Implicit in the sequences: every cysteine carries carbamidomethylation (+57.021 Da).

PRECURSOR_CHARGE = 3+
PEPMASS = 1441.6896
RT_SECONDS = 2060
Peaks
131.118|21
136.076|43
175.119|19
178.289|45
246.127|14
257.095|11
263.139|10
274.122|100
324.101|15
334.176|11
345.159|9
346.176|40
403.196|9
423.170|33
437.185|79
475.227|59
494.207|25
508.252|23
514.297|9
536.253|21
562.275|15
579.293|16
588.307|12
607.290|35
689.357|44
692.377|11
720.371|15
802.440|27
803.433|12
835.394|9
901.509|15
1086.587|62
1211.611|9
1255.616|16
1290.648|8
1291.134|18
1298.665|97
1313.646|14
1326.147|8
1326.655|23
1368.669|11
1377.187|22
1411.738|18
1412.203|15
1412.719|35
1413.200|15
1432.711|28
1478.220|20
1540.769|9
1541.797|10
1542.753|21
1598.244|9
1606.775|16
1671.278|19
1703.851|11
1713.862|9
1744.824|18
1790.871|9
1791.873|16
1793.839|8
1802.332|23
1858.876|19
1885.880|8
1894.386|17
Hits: unknown

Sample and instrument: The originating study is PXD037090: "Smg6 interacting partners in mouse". The sample analysed here came from Mus musculus. Sample details: material: chromatoid body from testis; genotype: Smg6 germ-cell conditional knockout (Ngn3-Cre); extract: DDX4 immunoprecipitation (chromatoid body isolation). Protein cleavage by trypsin. The mass spectrometer used was LTQ Orbitrap Elite, with HCD as the fragmentation method.